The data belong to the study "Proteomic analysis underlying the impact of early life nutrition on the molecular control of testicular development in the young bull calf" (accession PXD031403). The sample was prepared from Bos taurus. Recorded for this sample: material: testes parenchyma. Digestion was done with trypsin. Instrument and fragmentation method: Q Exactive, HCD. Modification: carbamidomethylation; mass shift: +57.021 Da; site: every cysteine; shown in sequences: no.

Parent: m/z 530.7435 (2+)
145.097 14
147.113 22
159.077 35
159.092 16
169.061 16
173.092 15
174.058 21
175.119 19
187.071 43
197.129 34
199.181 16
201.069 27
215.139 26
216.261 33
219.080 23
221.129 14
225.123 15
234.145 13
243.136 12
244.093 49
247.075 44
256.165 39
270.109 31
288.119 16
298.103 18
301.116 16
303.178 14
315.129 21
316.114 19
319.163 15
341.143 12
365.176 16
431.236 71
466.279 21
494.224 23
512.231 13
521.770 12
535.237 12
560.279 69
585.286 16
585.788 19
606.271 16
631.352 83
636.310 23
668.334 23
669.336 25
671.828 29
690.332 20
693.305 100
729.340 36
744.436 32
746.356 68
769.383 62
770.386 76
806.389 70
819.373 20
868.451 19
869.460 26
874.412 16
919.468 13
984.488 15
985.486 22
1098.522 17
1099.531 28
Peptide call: DAGAWGAEQR
Assignment confidence: firm, 99%
Close rivals: none close
Modified residues: none
Precursor mass error: -0.9 ppm
Matched intensity: 20%
Bond coverage: 6 of 9
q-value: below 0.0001
Order not shown by the fragments: D1-A2, G6-E8
Peak assignments: 159.077 -> a2, 159.092 -> imm(W), 169.061 -> b2-H2O, 175.119 -> y1, 187.071 -> b2, 244.093 -> b3, 303.178 -> y2, 315.129 -> b4, 560.279 -> y5, 746.356 -> y6, 874.412 -> y8
Probable second peptide in the scan: AAIISAEGDSK (2+, m/z 531.28): 147.113 -> y1, 234.145 -> y2, 256.165 -> b3, 535.237 -> y5, 606.271 -> y6, 693.305 -> y7, 806.389 -> y8, 919.468 -> y9